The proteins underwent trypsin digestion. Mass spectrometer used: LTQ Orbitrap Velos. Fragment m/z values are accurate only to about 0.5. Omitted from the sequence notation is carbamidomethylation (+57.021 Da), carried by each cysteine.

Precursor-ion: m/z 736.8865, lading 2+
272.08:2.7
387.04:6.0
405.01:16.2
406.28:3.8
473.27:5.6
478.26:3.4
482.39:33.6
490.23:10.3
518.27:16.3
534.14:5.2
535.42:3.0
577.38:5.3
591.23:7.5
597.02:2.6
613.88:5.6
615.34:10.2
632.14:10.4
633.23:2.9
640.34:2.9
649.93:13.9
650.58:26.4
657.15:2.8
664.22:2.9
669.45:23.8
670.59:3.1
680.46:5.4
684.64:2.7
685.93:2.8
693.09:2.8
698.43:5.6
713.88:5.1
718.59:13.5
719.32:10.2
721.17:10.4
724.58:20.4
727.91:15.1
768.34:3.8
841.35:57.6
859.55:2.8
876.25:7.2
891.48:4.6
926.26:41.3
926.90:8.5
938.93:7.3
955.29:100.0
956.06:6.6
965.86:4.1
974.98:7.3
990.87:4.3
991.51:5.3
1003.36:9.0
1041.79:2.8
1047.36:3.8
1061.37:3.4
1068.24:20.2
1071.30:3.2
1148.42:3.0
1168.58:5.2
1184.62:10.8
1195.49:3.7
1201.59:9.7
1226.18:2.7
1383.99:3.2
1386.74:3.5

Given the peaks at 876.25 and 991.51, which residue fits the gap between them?
Gap of 115.26 observed, consistent with residue mass 115.03 for aspartate (D).

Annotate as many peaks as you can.
272.08 y2, 387.04 b4-H2O, 405.01 b4, 478.26 y8^2, 482.39 y4, 490.23 a5, 518.27 b5, 591.23 y10^2, 615.34 b6-NH3, 632.14 b6, 633.23 b6 M+1, 727.91 precursor-H2O^2, 841.35 y7, 876.25 b8, 955.29 y8, 991.51 b9, 1068.24 y9, 1071.30 b10-NH3, 1184.62 b11-NH3, 1201.59 b11

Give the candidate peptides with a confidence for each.
SGFLINPM(+15.99)DPIPR
Match confidence: 0.99